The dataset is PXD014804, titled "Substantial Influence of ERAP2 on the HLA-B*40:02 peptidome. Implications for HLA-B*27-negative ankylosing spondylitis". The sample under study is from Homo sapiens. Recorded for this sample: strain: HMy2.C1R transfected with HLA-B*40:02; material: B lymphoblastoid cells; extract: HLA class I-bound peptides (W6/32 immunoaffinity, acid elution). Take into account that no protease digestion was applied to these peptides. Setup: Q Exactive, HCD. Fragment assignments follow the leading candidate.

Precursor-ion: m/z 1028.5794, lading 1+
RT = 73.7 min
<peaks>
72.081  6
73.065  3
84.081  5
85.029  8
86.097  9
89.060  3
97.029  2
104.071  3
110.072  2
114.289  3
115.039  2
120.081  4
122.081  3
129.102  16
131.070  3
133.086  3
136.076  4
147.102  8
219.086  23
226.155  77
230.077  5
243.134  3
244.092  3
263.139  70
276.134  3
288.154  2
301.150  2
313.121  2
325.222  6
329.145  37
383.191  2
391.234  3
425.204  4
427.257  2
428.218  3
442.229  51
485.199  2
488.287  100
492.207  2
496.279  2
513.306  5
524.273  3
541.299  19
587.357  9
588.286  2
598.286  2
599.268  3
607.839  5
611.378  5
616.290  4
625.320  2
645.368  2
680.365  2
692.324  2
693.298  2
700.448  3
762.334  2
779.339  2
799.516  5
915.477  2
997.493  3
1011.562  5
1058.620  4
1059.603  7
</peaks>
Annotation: 263.14 y2, 391.23 y3, 488.29 y4, 587.36 y5, 799.52 y7, 230.08 b2, 329.15 b3, 442.23 b4, 541.30 b5, 425.20 b4-NH3, 524.27 b5-NH3, 301.15 a3, 513.31 a5, 1011.56 precursor-NH3, 226.16 internal-PK, 325.22 internal-VPK, 427.26 internal-DVLV, 72.08 V immonium, 84.08 K-NH3 immonium, 86.10 L/I immonium, 120.08 F immonium
Proposed peptides:
1. NDVLVPKPF (prob. 99%)
Calculated mass: 1027.5702 Da
Matched intensity: 72%
Cleavages seen: 6 of 8
From protein: Ribosomal biogenesis protein LAS1L (LAS1L, Q9Y4W2)
Location: 370-378
Organism: Homo sapiens
Precursor neutral mass: 1027.572 Da
Residues whose order the peaks leave open: N1-D2, P8-F9